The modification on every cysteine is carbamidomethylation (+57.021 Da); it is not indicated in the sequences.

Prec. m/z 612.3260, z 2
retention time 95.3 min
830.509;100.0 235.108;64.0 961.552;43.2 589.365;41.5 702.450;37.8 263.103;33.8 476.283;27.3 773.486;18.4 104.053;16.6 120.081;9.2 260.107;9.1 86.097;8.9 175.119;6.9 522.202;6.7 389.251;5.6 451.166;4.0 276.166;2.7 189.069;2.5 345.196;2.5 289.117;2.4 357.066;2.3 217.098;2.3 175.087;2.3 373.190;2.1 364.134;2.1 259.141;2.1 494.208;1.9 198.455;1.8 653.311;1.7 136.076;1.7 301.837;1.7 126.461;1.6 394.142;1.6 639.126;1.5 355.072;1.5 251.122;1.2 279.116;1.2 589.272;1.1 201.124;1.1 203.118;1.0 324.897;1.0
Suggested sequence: DFMGALLSITR 99%
Modified residues: none | Chemical formula: C54H90N14O16S | Matched intensity: 94% | Measured neutral mass: 1222.637 Da | Residues the ladder does not order: D1-F2
Annotation:
830.509;100.0(y8) 235.108;64.0(a2) 961.552;43.2(y9) 589.365;41.5(y5) 702.450;37.8(y6) 263.103;33.8(b2) 476.283;27.3(y4) 773.486;18.4(y7) 104.053;16.6(M immonium) 120.081;9.2(F immonium) 260.107;9.1(internal-MGA) 86.097;8.9(L/I immonium) 175.119;6.9(y1) 522.202;6.7(b5) 389.251;5.6(y3) 451.166;4.0(b4) 276.166;2.7(y2) 189.069;2.5(internal-MG) 345.196;2.5(unknown) 289.117;2.4(unknown) 357.066;2.3(unknown) 217.098;2.3(unknown) 175.087;2.3(unknown) 373.190;2.1(internal-MGAL) 364.134;2.1(unknown) 259.141;2.1(y2-NH3) 494.208;1.9(a5) 198.455;1.8(unknown) 653.311;1.7(unknown) 136.076;1.7(unknown) 301.837;1.7(unknown) 126.461;1.6(unknown) 394.142;1.6(b3) 639.126;1.5(unknown) 355.072;1.5(unknown) 251.122;1.2(internal-FM-CO) 279.116;1.2(internal-FM) 589.272;1.1(unknown) 201.124;1.1(internal-LS) 203.118;1.0(unknown) 324.897;1.0(unknown)

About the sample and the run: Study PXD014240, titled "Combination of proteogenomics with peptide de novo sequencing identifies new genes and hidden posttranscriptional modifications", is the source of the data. The origin of the sample is Sordaria macrospora. The sample: strain: R19027 (wild type); genotype: wild type; genome: PRJNA391581; material: mycelium; time: 7 days; medium: BMM liquid medium; method: trypsin digestion, pH 8. Enzyme used for proteolysis: trypsin.